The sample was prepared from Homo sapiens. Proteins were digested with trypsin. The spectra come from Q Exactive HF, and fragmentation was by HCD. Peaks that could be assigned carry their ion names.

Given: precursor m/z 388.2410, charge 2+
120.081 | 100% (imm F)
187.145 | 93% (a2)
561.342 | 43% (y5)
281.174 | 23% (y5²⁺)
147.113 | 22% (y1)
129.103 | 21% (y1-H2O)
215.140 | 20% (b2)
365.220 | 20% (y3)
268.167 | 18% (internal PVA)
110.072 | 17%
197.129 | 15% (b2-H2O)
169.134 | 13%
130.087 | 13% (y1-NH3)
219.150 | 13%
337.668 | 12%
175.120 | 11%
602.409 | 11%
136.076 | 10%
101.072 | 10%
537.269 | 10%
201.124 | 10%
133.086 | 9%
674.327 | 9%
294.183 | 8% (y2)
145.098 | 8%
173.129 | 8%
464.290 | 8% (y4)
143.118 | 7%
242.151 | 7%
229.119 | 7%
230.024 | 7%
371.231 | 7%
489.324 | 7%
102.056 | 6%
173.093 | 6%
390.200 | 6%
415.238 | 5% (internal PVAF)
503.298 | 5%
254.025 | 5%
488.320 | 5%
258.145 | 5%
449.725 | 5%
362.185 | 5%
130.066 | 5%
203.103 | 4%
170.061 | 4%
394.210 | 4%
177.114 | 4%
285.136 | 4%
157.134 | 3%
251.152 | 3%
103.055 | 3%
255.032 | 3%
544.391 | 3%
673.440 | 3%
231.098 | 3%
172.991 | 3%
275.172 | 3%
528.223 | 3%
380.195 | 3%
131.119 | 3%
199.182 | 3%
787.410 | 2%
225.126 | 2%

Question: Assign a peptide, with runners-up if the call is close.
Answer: TLPVAFK
Probability: 0.99
Also possible: none
Probably co-isolated: FVEIHFNEK/3 at m/z 388.20, with y3 390.200, y4 537.269, y5 674.327, y6 787.410